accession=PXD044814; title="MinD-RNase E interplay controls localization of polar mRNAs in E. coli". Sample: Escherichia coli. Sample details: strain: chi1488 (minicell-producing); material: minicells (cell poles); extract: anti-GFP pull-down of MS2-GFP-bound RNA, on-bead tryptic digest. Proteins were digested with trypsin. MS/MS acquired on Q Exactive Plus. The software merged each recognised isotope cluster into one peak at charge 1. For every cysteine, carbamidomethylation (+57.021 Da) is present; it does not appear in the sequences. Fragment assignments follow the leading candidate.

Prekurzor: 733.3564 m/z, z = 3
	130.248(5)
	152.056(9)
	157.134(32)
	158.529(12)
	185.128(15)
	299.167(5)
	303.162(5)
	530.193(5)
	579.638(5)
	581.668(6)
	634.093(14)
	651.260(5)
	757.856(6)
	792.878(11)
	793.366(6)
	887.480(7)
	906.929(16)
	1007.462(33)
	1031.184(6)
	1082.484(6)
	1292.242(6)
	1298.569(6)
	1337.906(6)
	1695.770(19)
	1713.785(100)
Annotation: y14²⁺ = 792.878, y15 +E = 1713.785, y16²⁺ +V = 906.929, y18²⁺ +NS = 1007.462, b2 +AL = 185.128, b3 +N = 299.167, y15-H2O = 1695.770, a2 = 157.134
Proposed peptide: ALNSVEASQPHQDQMEKSAK
Probability: 90%
Modified residues: none | Molecular formula: C90H148N28O34S | Intensity explained: 67% | Bonds covered: 5 of 19 | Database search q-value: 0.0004 | From protein: Protein phosphatase CheZ (cheZ, Q8XCG0) | Position in protein: 69-88 | Taxon: Escherichia coli | Residues whose order the peaks leave open: A1-L2, A7-K20